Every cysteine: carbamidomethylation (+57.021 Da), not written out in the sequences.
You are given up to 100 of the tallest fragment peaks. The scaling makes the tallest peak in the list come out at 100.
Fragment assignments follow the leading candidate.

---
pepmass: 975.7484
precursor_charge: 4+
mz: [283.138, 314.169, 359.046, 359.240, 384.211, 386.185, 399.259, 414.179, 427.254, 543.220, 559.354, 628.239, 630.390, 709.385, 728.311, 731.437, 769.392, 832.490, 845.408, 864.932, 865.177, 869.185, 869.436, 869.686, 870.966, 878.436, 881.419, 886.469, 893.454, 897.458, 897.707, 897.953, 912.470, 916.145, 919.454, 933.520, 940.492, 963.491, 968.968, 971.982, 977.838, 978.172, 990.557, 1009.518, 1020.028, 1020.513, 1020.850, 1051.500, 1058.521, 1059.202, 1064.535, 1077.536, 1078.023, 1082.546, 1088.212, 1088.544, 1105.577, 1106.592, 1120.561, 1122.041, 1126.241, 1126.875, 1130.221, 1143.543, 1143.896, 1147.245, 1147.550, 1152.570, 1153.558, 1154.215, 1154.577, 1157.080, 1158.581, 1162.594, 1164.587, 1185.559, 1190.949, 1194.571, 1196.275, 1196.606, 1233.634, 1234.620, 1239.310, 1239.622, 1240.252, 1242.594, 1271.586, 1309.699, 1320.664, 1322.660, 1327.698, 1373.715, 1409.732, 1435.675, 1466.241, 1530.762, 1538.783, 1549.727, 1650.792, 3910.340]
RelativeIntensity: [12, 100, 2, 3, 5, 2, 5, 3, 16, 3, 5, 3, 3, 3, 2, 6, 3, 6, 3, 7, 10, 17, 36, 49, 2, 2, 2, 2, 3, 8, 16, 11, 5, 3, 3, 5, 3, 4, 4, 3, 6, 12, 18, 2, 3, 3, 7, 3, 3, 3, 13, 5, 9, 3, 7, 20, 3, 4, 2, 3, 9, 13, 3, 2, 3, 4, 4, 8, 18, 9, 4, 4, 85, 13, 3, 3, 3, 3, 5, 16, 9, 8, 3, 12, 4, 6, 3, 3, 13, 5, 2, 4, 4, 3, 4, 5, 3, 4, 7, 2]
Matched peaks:
* 283.138 = internal PNA
* 314.169 = b3
* 359.240 = y3
* 399.259 = a4
* 414.179 = internal PNAM
* 427.254 = b4
* 543.220 = internal PNAME
* 559.354 = y5
* 630.390 = y6
* 709.385 = b7
* 731.437 = y7
* 832.490 = y8
* 881.419 = y18-NH3++
* 897.458 = y36++++
* 897.707 = y36++++ 13C
* 897.953 = y36++++ 13C2
* 916.145 = y28+++
* 933.520 = y9
* 968.968 = y20++
* 977.838 = y30+++
* 978.172 = y30+++ 13C
* 990.557 = y10
* 1009.518 = b20-NH3++
* 1020.850 = y31+++
* 1064.535 = y32+++
* 1088.212 = y33+++
* 1088.544 = y11-NH3
* 1105.577 = y11
* 1126.241 = y34+++
* 1143.543 = b35+++
* 1152.570 = y23-NH3++
* 1158.581 = y35+++
* 1162.594 = y12
* 1196.275 = y36+++
* 1196.606 = y36+++ 13C
* 1233.634 = y13
* 1239.310 = y37+++
* 1309.699 = y26++
* 1320.664 = y14
* 1373.715 = y28++
* 1435.675 = y15
* 1466.241 = y30++
* 1530.762 = y31++
* 1549.727 = y16
* 1650.792 = y17
Interpretation: AIELPNAMENAGAALIREVASKTNDSAGDGTTTASILAR
Conf.: almost certain
Matched intensity: 60% | Neutral mass: 3898.964 Da

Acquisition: The sample derives from Arabidopsis thaliana. Protein digestion was performed with trypsin. The instrument used was Q Exactive.